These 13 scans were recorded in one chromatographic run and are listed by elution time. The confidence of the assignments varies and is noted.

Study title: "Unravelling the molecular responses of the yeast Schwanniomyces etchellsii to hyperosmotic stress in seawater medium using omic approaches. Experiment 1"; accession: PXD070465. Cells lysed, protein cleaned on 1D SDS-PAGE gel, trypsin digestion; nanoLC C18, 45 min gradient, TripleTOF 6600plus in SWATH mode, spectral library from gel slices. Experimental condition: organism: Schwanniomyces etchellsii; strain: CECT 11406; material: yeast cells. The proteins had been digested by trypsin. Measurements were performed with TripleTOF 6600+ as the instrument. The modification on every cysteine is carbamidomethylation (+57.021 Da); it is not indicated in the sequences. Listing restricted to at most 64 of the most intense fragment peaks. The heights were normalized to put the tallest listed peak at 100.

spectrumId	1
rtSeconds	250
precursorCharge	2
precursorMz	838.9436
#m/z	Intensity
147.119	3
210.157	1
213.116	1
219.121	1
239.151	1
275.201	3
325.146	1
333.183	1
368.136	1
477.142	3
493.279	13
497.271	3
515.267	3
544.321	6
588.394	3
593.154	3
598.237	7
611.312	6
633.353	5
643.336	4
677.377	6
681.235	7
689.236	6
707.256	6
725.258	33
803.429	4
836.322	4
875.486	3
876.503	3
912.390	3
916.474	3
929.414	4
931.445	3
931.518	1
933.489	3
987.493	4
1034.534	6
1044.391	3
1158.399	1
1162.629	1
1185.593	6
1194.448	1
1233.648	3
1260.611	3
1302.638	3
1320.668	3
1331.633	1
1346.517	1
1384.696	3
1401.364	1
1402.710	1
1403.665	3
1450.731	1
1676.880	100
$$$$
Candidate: KVESAQTATAGSEAAKK
Reliability: 90%
Precursor mass error: -0.9 ppm; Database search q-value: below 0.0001; Precursor neutral mass: 1675.873 Da
Assigned peaks: 275.201 y2, 633.353 y6, 933.489 y10, 1034.534 y11, 1162.629 y12, 1233.648 y13, 1320.668 y14, 643.336 b6, 916.474 b9, 987.493 b10, 1260.611 b13, 1331.633 b14, 1302.638 y14-H2O, 210.157 b2-H2O, 497.271 b5-H2O, 1384.696 b15-H2O, 1676.880 parent

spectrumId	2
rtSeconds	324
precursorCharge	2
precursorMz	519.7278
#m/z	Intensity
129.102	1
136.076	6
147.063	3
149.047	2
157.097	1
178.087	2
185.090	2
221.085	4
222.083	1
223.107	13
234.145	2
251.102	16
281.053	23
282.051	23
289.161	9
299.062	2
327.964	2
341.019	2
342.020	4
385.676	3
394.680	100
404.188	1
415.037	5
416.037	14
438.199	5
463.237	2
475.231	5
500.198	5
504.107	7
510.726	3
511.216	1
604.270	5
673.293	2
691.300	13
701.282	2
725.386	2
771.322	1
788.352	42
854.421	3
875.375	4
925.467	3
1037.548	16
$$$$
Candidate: YSPSEADNR
Reliability: 99%
Precursor mass error: -0.3 ppm; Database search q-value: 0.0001; Precursor neutral mass: 1037.441 Da
Assigned peaks: 289.161 y2, 404.188 y3, 604.270 y5, 691.300 y6, 788.352 y7, 394.680 y7++, 438.199 y8++, 251.102 b2, 673.293 y6-H2O, 771.322 y7-NH3, 385.676 y7-H2O++, 223.107 a2, 510.726 parent-H2O++, 511.216 parent-NH3++, 157.097 internal-SP-CO, 185.090 internal-SP, 500.198 internal-PSEAD, 136.076 immonium Y

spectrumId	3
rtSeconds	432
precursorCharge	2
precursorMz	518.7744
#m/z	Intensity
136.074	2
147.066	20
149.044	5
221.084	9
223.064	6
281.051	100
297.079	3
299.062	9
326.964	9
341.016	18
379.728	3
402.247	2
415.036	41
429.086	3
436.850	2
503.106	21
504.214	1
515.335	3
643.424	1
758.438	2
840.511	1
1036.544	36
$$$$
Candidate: YDDKIVQR
Reliability: 90%
Precursor mass error: -0.6 ppm; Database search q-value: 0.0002; Precursor neutral mass: 1035.534 Da
Assigned peaks: 402.247 y3, 515.335 y4, 643.424 y5, 758.438 y6, 379.728 y6++, 504.214 b4-H2O, 1036.544 parent, 136.074 immonium Y

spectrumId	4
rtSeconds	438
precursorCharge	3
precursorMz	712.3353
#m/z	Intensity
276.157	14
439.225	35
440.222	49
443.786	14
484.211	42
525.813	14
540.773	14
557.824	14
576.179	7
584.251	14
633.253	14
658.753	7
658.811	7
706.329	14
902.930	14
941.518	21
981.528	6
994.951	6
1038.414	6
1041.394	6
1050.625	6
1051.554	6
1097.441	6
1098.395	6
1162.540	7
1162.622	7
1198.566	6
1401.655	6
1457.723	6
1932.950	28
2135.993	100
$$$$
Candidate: SDKQEKPKPCCVCLEEK
Reliability: 90%
Precursor mass error: -0.8 ppm; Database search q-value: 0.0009; Precursor neutral mass: 2133.984 Da
Assigned peaks: 276.157 y2, 1097.441 y8, 902.930 y14++, 1932.950 y15, 941.518 b8, 994.951 b16++, 1401.655 y11-H2O, 706.329 parent-H2O+++

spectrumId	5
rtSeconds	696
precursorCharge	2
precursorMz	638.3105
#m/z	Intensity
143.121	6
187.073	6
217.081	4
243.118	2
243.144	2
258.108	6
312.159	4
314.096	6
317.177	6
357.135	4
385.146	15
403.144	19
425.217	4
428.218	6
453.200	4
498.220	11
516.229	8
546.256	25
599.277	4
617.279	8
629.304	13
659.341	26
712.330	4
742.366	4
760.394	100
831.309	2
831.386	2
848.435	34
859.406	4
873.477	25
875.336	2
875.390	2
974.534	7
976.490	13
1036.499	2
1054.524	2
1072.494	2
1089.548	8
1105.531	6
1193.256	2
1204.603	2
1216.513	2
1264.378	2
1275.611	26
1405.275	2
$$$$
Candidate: ADDTITIEQNR
Reliability: 99%
Precursor mass error: -3.0 ppm; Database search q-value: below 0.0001; Precursor neutral mass: 1274.606 Da
Assigned peaks: 546.256 y4, 659.341 y5, 760.394 y6, 873.477 y7, 974.534 y8, 1089.548 y9, 1204.603 y10, 187.073 b2, 403.144 b4, 516.229 b5, 617.279 b6, 859.406 b8, 498.220 b5-H2O, 599.277 b6-H2O, 629.304 parent-H2O++, 1275.611 parent, 217.081 internal-DT, 258.108 internal-EQ

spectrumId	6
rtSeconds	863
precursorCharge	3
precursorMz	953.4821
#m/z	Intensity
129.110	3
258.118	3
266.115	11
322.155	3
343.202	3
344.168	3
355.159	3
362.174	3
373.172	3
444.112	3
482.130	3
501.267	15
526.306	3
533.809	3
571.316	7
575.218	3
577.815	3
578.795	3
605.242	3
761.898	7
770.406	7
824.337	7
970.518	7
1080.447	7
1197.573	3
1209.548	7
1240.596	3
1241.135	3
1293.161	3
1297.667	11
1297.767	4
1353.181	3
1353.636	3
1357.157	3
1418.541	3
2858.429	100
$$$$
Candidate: HQLDTNDQGAQKPSGPTISLTPAPQEK
Reliability: 60%
Precursor neutral mass: 2857.424 Da
Assigned peaks: 501.267 y4, 770.406 y7, 970.518 y9, 761.898 y15++, 1240.596 y24++, 355.159 b6++, 824.337 b7, 1080.447 b10, 362.174 b3-NH3

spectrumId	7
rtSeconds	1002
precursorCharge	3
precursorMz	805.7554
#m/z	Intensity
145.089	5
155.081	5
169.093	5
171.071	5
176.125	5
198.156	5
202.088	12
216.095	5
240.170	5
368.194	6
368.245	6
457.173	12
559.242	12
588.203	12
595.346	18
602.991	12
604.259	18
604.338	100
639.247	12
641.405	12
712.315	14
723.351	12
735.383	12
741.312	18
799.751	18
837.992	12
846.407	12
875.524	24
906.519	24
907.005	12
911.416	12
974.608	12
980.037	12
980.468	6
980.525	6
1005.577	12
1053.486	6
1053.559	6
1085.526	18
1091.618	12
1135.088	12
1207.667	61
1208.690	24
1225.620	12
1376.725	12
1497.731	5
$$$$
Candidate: MSTHFHGLKEGDTVSFKGPIVK
Reliability: 90%
Precursor mass error: +1.1 ppm; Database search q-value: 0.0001; Precursor neutral mass: 2414.244 Da
Assigned peaks: 875.524 y8, 974.608 y9, 1376.725 y13, 906.519 y17++, 980.037 y18++, 604.259 b5, 741.312 b6, 911.416 b8, 980.468 b18++, 1085.526 b20++, 1135.088 b21++, 712.315 b13-H2O++, 799.751 parent-H2O+++

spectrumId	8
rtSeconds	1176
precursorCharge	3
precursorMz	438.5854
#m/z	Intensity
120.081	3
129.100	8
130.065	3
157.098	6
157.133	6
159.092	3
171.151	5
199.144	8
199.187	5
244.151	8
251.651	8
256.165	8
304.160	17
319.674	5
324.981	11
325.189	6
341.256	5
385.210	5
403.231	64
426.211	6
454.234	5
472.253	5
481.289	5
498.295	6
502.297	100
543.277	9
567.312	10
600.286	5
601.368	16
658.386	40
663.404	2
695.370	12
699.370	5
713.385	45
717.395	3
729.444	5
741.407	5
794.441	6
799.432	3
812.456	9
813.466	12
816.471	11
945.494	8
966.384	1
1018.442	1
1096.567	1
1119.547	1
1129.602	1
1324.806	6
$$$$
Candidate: IAALESAGVVVER
Reliability: 99%
Precursor mass error: -0.5 ppm; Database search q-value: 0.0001; Precursor neutral mass: 1312.734 Da
Assigned peaks: 304.160 y2, 403.231 y3, 502.297 y4, 251.651 y4++, 601.368 y5, 658.386 y6, 816.471 y8, 945.494 y9, 1129.602 y11, 256.165 b3, 498.295 b5, 713.385 b8, 812.456 b9, 799.432 y8-NH3, 567.312 b6-H2O, 695.370 b8-H2O, 794.441 b9-H2O, 157.133 a2, 157.098 internal-GV, 199.144 internal-VV, 385.210 internal-AALE

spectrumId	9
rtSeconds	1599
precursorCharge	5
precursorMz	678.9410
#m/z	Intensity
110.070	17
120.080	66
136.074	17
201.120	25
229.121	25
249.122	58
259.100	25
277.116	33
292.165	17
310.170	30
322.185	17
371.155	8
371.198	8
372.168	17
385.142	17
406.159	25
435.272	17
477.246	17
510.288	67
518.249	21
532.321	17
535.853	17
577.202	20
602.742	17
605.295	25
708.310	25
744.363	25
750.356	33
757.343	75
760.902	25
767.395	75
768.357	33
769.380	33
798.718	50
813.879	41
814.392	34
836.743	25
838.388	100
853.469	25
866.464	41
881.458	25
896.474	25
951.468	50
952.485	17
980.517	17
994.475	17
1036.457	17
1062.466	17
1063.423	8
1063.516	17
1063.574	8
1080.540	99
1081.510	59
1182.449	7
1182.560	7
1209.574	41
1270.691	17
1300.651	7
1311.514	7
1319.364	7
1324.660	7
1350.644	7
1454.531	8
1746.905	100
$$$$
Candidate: EVADGHKEWHNEVIPEIHQYIVEQSLYK
Reliability: 90%
Precursor mass error: +0.2 ppm; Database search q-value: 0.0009; Precursor neutral mass: 3389.669 Da
Assigned peaks: 510.288 y4, 767.395 y6, 866.464 y7, 1270.691 y10, 760.902 y12++, 1746.905 y14, 229.121 b2, 750.356 b19+++, 292.165 y2-H2O, 708.310 b12-NH3++, 757.343 b13-H2O++, 813.879 b14-H2O++, 814.392 b14-NH3++, 201.120 a2, 477.246 internal-PEIH, 110.070 immonium H, 136.074 immonium Y
Likely interfering peptide: FEELCQDLFR, charge 2, m/z 678.82; its peaks: 322.185 y2, 406.159 b3, 435.272 y3, 838.388 y6, 951.468 y7

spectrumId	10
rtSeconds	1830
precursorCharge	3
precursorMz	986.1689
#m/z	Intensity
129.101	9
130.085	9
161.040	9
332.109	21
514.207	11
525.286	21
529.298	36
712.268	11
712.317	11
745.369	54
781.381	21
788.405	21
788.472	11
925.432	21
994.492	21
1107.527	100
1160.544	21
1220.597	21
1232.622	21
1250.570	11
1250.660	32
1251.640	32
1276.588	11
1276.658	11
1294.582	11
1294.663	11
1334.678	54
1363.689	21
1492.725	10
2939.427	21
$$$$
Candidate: VLHLNAGTITDDISTANINFTTDGPEVK
Reliability: 60%
Precursor neutral mass: 2955.485 Da
Assigned peaks: 529.298 y5, 745.369 y7, 1107.527 y10, 1220.597 y11, 1334.678 y12, 1250.660 b12, 129.101 y1-H2O, 130.085 y1-NH3, 1363.689 y26-H2O++, 1232.622 b12-H2O, 332.109 internal-TDD

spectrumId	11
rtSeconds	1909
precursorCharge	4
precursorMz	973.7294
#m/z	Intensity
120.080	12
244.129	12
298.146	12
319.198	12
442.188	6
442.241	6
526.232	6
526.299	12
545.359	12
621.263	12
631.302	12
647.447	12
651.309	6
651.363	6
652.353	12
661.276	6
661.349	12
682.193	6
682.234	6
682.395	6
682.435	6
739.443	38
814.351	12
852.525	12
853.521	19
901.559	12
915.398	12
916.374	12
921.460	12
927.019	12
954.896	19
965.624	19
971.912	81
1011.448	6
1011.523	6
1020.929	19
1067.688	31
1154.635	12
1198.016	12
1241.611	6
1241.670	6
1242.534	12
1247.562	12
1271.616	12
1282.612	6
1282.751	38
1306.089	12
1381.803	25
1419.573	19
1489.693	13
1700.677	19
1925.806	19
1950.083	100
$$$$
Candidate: EKEHDDESSGKDDLDELPPTSSVVSETLIGHILATK
Reliability: 90%
Precursor mass error: -0.6 ppm; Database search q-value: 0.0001; Precursor neutral mass: 3890.888 Da
Assigned peaks: 319.198 y3, 545.359 y5, 682.435 y6, 739.443 y7, 852.525 y8, 965.624 y9, 1282.751 y12, 1381.803 y13, 927.019 y18++, 1950.083 y19, 1242.534 b11, 1700.677 b15, 971.912 b17++, 682.395 y13-H2O++, 621.263 b5-H2O, 1925.806 b17-NH3, 1011.448 b18-H2O++, 1198.016 b22-NH3++, 1247.562 b23-NH3++, 244.129 internal-KD

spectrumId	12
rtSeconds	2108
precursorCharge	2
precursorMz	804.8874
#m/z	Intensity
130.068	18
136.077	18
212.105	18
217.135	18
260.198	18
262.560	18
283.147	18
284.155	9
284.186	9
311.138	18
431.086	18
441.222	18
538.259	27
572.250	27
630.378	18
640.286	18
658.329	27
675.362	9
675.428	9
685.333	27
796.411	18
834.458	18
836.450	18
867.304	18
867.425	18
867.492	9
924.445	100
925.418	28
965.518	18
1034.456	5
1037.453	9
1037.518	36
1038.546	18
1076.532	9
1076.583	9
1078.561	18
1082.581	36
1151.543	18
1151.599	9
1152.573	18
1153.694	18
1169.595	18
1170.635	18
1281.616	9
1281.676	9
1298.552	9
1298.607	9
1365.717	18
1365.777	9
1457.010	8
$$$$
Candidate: FYFNIGSIESFER
Reliability: 90%
Precursor mass error: -1.1 ppm; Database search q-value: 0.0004; Precursor neutral mass: 1607.760 Da
Assigned peaks: 538.259 y4, 867.425 y7, 924.445 y8, 1037.518 y9, 311.138 b2, 572.250 b4, 685.333 b5, 1281.616 y11-NH3, 283.147 a2, 136.077 immonium Y

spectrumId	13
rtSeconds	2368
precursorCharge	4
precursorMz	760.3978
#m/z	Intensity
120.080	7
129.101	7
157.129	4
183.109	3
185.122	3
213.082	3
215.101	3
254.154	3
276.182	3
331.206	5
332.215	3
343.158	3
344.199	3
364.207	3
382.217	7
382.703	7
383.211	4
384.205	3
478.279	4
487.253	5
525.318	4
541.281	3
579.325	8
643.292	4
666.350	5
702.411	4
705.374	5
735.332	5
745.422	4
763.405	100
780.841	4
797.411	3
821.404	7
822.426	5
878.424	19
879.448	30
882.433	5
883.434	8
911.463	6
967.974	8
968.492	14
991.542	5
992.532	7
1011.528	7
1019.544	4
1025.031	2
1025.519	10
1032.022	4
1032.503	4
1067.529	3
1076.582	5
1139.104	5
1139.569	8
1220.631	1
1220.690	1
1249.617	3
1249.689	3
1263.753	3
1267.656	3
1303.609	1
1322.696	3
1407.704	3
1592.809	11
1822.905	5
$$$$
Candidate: VKNTEYFKPIWGELDNLLDPSTFVGR
Reliability: 90%
Precursor mass error: +2.4 ppm; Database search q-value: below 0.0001; Precursor neutral mass: 3037.562 Da
Assigned peaks: 331.206 y3, 478.279 y4, 579.325 y5, 666.350 y6, 763.405 y7, 878.424 y8, 882.433 b7, 1220.690 b10, 1592.809 b13, 967.974 b16++, 487.253 y9-H2O++, 992.532 b8-H2O, 343.158 internal-LDN, 525.318 internal-KPIW, 120.080 immonium F